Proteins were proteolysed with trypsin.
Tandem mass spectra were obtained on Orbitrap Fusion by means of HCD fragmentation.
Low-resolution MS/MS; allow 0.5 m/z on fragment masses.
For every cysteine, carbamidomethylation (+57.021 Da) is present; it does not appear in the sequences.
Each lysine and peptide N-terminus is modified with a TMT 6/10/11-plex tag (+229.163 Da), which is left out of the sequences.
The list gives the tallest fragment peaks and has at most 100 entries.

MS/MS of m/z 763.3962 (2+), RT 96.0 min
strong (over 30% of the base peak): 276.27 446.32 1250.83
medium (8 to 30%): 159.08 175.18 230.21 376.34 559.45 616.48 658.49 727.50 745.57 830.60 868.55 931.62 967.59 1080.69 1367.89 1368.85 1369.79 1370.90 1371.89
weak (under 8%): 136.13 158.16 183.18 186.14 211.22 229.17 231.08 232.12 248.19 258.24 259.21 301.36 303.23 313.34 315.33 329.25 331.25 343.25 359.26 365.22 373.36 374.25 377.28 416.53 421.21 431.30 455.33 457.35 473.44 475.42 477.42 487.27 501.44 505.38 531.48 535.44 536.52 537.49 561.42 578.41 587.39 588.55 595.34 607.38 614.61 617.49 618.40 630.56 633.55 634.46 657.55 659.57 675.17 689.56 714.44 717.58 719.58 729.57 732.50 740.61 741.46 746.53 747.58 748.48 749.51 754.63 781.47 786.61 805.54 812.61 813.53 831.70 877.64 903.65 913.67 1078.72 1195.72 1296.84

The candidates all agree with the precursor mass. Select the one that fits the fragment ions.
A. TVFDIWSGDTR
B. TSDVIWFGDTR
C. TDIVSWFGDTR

Choice C, TDIVSWFGDTR.

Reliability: 0.99
Ions assigned: 276.27 y2, 446.32 b2, 1250.83 b9, 745.57 b5, 658.49 b4, 559.45 b3, 1080.69 y9, 175.18 y1, 727.50 b5-H2O, 967.59 y8, 931.62 b6, 159.08 immonium W, 868.55 y7, 259.21 y2-NH3, 331.25 b1, 531.48 a3, 630.56 a4, 913.67 b6-H2O, 903.65 a6, 1078.72 b7, 158.16 y1-NH3, 1195.72 y10, 303.23 a1, 374.25 y3-NH3, 781.47 y6, 431.30 y4-NH3, 717.58 a5, 659.57 b4 iso1, 746.53 b5 iso1, 578.41 y5-NH3, 258.24 y2-H2O, 595.34 y5